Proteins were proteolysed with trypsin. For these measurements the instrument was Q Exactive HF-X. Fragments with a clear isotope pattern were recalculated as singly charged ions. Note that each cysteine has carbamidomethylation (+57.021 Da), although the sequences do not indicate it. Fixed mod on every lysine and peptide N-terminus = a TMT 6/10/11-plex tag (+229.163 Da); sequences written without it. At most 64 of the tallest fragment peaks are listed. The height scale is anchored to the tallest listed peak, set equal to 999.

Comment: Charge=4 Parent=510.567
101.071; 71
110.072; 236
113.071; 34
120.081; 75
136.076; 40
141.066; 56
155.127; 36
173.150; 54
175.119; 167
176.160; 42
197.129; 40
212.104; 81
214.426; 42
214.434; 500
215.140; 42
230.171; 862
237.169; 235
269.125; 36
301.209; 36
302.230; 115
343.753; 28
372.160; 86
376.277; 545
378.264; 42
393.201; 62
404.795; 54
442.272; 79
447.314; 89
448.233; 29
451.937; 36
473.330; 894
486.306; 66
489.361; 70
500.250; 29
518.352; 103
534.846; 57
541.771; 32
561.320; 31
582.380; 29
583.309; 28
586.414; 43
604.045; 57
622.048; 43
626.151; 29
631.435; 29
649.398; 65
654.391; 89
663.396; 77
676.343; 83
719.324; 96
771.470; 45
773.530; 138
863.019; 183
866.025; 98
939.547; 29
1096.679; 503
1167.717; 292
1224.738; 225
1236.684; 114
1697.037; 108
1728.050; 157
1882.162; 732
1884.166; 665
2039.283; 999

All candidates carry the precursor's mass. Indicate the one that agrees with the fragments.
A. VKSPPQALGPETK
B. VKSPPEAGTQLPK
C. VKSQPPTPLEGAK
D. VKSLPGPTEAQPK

B, which is VKSPPEAGTQLPK. A count of matched b and y ions gives 3 for A, 10 for B, 4 for C and 5 for D.

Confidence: 99%
Fragment assignments:
ion	m/z
Imm-Q	101.071
tag ion	230.171
y2++	237.169
b2++	343.753
y1+	376.277
b3-H2O++	378.264
y2+	473.330
y3+	586.414
b9-H2O++	654.391
b9++	663.396
b3+	773.530
b6+	1096.679
b7+	1167.717
b8+	1224.738